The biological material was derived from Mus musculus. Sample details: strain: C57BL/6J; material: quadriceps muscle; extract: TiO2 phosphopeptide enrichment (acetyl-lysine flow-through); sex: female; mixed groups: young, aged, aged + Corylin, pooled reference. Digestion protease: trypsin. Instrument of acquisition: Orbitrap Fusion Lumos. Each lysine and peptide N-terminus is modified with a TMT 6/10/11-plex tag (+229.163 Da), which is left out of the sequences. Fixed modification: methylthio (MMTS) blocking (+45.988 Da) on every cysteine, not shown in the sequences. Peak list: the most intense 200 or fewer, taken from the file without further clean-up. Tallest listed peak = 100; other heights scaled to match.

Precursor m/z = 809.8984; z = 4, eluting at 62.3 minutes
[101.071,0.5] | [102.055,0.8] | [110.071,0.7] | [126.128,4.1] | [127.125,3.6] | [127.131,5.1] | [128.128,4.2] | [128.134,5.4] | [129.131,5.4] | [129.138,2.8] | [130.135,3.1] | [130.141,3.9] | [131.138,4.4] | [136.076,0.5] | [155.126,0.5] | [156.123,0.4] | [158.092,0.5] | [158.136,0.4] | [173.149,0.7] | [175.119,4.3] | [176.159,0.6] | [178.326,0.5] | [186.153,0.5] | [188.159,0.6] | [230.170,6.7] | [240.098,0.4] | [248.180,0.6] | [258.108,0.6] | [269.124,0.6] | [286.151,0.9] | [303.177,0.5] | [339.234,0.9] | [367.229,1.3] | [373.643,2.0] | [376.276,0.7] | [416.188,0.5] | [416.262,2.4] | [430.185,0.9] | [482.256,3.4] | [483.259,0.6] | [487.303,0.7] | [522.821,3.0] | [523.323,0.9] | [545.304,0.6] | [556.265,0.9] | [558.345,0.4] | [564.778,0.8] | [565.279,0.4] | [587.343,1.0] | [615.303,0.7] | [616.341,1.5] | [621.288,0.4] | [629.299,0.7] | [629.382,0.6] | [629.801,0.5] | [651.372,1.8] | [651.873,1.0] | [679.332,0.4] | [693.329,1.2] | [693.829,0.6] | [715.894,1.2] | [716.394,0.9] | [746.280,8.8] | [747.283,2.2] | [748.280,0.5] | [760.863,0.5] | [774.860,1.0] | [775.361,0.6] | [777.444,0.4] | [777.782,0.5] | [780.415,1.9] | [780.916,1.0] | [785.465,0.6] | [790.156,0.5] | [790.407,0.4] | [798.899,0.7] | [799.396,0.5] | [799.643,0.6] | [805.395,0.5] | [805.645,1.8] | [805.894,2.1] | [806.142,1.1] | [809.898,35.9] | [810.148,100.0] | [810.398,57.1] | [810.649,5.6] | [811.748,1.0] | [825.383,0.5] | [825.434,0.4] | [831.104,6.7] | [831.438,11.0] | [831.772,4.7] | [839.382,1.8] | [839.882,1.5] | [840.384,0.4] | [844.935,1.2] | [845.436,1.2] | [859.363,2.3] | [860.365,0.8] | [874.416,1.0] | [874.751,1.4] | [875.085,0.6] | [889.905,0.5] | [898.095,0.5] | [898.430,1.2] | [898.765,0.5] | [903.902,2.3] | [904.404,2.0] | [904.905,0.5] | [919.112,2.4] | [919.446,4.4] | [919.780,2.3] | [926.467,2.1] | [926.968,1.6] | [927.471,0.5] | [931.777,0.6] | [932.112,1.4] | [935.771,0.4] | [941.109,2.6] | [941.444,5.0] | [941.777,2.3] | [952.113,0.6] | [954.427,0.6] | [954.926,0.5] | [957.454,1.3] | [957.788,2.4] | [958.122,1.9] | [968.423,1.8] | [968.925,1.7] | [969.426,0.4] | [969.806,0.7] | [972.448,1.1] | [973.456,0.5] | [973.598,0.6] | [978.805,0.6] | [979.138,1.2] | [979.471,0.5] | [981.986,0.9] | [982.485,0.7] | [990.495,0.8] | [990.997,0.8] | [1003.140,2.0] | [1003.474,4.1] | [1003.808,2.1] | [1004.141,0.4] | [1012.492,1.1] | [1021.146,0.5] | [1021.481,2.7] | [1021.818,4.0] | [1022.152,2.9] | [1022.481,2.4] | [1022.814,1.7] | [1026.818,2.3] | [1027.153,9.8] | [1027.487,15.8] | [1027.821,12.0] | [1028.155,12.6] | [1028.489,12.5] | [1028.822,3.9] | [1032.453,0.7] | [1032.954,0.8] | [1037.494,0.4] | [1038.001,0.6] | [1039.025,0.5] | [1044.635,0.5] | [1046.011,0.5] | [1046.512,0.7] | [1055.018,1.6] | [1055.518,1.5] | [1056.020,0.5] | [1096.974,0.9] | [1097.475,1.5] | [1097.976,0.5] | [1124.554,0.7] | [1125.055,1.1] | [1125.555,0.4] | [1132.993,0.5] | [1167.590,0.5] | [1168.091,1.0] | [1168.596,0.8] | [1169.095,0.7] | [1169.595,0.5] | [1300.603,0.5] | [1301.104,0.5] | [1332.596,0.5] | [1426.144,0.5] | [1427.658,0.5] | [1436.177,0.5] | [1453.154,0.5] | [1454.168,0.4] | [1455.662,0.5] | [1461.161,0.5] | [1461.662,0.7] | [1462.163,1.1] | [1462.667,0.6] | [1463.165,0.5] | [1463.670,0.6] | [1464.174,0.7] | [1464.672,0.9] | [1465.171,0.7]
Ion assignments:
- y1, 175.119
- y2, 303.177
- y3, 416.262
- y4, 545.304
- y5, 616.341
- y6, 973.598
- y6^2, 487.303
- y7, 1044.635
- y7^2, 522.821
- y8^2, 587.343
- y9^2, 651.372
- y10^2, 715.894
- y11^2, 780.415
- y12^2, 844.935
- y13^2, 926.467
- y14^2, 990.495
- y15^2, 1055.018
- y18^3, 831.104
- y20^3, 919.112
- y21^3, 957.454
- b1, 367.229
- b2, 482.256
- b4, 746.280
- b4^2, 373.643
- b5, 859.363
- b5^2, 430.185
- b6, 972.448
- b7^2, 564.778
- b8^2, 629.299
- b9^2, 693.329
- b10^2, 774.860
- b11^2, 839.382
- b12^2, 903.902
- b13^2, 968.423
- b14^2, 1032.453
- b15^2, 1096.974
- b17^3, 874.416
- b18^3, 898.095
- b19^3, 941.109
- b20^3, 978.805
- b21^3, 1021.481
- y1-NH3, 158.092
- y2-NH3, 286.151
- y14-NH3^2, 981.986
- y15-H2O^2, 1046.011
- y15-NH3^2, 1046.512
- y16-NH3^2, 1124.554
- b7-NH3^2, 556.265
- a1, 339.234
- parent-H2O^4, 805.395
- parent-NH3^4, 805.645
- parent^4, 809.898
- internal EQ-H2O, 240.098
- internal EQ, 258.108
- internal EAK, 558.345
- internal EAKA, 629.382
- imm. Q, 101.071
- imm. E, 102.055
- imm. H, 110.071
- imm. Y, 136.076
- intact tag, 230.170
- reporter ion, 126.128
- reporter ion, 127.125
- reporter ion, 127.131
- reporter ion, 128.128
- reporter ion, 128.134
- reporter ion, 129.131
- reporter ion, 129.138
- reporter ion, 130.135
- reporter ion, 130.141
- reporter ion, 131.138
- b2 13C, 483.259
- y7^2 13C, 523.323
- b7^2 13C, 565.279
- b8^2 13C, 629.801
- y9^2 13C, 651.873
- b9^2 13C, 693.829
- y10^2 13C, 716.394
- b4 13C, 747.283
- b4 13C2, 748.280
- b10^2 13C, 775.361
- y11^2 13C, 780.916
- parent-NH3^4 13C, 805.894
- parent-NH3^4 13C2, 806.142
- parent^4 13C, 810.148
- parent^4 13C2, 810.398
- parent^4 13C3, 810.649
- y18^3 13C, 831.438
- y18^3 13C2, 831.772
- b11^2 13C, 839.882
- b11^2 13C2, 840.384
- y12^2 13C, 845.436
- b5 13C, 860.365
- b17^3 13C, 874.751
- b17^3 13C2, 875.085
- b18^3 13C, 898.430
- b18^3 13C2, 898.765
- b12^2 13C, 904.404
- b12^2 13C2, 904.905
- y20^3 13C, 919.446
- y20^3 13C2, 919.780
- y13^2 13C, 926.968
- y13^2 13C2, 927.471
- b19^3 13C, 941.444
- b19^3 13C2, 941.777
- y21^3 13C, 957.788
- y21^3 13C2, 958.122
- b13^2 13C, 968.925
- b13^2 13C2, 969.426
- b6 13C, 973.456
- b20^3 13C, 979.138
- b20^3 13C2, 979.471
- y14-NH3^2 13C, 982.485
- y14^2 13C, 990.997
- b21^3 13C, 1021.818
- b21^3 13C2, 1022.152
- b21^3 13C3, 1022.481
- b14^2 13C, 1032.954
- y15^2 13C, 1055.518
- y15^2 13C2, 1056.020
- b15^2 13C, 1097.475
- b15^2 13C2, 1097.976
- y16-NH3^2 13C, 1125.055
- y16-NH3^2 13C2, 1125.555
Sequences that fit:
1. HDCDLLREQYEEEQEAKAELQR, 99%
Chemical formula: C130[13C]8H220N36[15N]2O47S2
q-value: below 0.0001